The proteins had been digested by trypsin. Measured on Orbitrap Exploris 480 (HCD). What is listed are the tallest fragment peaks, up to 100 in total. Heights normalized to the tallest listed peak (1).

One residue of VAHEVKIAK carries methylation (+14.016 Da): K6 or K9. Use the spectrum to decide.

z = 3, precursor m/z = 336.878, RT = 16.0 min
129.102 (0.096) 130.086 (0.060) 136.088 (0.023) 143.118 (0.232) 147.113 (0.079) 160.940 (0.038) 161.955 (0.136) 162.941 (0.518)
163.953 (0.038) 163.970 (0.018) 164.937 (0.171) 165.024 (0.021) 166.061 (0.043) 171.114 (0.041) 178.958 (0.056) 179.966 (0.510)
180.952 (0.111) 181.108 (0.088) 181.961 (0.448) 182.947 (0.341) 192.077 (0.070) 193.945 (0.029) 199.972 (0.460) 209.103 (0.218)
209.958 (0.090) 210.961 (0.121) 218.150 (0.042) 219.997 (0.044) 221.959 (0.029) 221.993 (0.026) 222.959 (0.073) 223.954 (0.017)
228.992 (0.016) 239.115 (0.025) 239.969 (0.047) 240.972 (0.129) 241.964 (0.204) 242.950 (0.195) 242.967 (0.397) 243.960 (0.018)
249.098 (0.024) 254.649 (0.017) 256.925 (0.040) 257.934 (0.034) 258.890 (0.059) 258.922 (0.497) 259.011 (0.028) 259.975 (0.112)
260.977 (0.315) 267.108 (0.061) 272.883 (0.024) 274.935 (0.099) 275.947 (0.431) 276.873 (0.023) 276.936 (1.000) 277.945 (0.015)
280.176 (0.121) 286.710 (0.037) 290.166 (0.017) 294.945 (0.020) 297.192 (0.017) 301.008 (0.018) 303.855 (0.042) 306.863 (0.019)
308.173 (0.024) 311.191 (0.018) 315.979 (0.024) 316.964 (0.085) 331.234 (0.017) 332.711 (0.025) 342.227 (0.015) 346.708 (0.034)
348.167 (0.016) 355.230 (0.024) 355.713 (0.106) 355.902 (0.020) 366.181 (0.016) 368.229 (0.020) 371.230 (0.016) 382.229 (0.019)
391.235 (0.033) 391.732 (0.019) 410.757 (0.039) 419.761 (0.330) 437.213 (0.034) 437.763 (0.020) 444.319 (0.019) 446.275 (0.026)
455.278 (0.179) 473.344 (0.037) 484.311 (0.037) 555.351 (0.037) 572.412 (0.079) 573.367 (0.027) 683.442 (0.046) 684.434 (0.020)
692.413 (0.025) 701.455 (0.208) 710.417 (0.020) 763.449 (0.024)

The site is K6, that is, VAHEVK(me)IAK. Modification at K6 explains y1 at 147.113, y2 at 218.150 and y3 at 331.234; modification at K9 does not.

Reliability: 0.90
Assigned peaks: 419.76 (y7 2+) | 143.12 (a2) | 701.46 (y6) | 455.28 (y8 2+) | 280.18 (a3) | 129.10 (y1-H2O) | 572.41 (y5) | 147.11 (y1) | 130.09 (y1-NH3) | 683.44 (y6-H2O) | 218.15 (y2) | 303.86 (y8 3+) | 171.11 (b2) | 410.76 (y7-H2O 2+) | 286.71 (y5 2+) | 473.34 (y4) | 437.21 (b4) | 446.28 (y8-H2O 2+) | 308.17 (b3) | 684.43 (y6-NH3) | 331.23 (y3) | 342.23 (y6-H2O 2+)